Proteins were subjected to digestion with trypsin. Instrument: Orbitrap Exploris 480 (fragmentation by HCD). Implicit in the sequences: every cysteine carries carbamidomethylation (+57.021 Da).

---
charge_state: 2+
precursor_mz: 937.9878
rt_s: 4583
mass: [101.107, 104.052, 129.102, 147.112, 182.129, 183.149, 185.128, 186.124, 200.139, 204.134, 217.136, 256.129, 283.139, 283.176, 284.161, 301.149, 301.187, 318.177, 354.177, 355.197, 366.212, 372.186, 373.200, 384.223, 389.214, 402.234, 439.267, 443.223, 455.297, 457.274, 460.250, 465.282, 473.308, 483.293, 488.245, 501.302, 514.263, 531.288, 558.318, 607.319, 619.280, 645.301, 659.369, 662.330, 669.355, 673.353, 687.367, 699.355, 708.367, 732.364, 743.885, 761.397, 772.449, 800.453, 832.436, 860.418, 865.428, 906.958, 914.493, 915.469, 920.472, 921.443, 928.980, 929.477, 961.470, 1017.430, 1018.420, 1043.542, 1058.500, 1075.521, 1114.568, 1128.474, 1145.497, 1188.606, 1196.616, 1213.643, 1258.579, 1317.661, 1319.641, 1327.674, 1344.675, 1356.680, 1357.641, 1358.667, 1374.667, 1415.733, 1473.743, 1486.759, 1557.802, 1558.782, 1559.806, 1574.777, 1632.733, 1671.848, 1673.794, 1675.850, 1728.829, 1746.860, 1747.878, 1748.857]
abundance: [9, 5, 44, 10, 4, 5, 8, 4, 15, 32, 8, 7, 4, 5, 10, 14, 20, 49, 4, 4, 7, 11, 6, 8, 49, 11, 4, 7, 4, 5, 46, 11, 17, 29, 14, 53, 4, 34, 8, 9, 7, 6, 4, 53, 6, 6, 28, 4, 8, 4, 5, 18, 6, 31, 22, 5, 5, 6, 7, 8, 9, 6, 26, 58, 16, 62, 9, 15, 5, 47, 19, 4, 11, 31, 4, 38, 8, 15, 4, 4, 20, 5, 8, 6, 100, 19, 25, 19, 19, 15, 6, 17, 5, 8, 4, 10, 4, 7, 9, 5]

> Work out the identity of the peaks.
a1 (101.107) | Imm-M (104.052) | y1-H2O (129.102) | y1 (147.112) | b2-H2O (182.129) | y2-H2O (186.124) | b2 (200.139) | y2 (204.134) | b3-H2O (283.176) | b3-NH3 (284.161) | y3-NH3 (301.149) | b3 (301.187) | y3 (318.177) | y4-NH3 (372.186) | b4-H2O (384.223) | y4 (389.214) | b4 (402.234) | y5-NH3 (443.223) | y5 (460.250) | a5 (473.308) | b5-H2O (483.293) | b5 (501.302) | y6-NH3 (514.263) | y6 (531.288) | b6 (558.318) | b12^2 (607.319) | y7-NH3 (645.301) | a7 (659.369) | y7 (662.330) | b7-H2O (669.355) | b7 (687.367) | b14-H2O^2 (699.355) | b14^2 (708.367) | b15^2 (743.885) | y8 (761.397) | b8 (800.453) | y9 (832.436) | y18-NH3^2 (865.428) | b9 (914.493) | prec-H2O^2 (928.980) | prec-NH3^2 (929.477) | y10 (961.470) | b10 (1043.542) | y11-NH3 (1058.500) | y11 (1075.521) | b11 (1114.568) | y12 (1188.606) | b12-NH3 (1196.616) | b12 (1213.643) | y13 (1317.661) | b13-NH3 (1327.674) | b13 (1344.675) | y14-NH3 (1357.641) | y14 (1374.667) | b14 (1415.733) | y15 (1473.743) | b15 (1486.759) | b16 (1557.802) | y16 (1574.777) | b17 (1671.848) | y17 (1675.850) | y18 (1746.860) | y18 iso1 (1747.878)

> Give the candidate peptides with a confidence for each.
KATTVGEINEAVMAAANGK (prob. 0.99)
Further peaks fit a co-eluting peptide: MITSGELQPGDEMPSER, charge 2, m/z 938.92; its peaks: y4 (488.245) | b6 (619.280) | b7 (732.364) | b8 (860.418) | y9 (1017.430) | y11 (1258.579)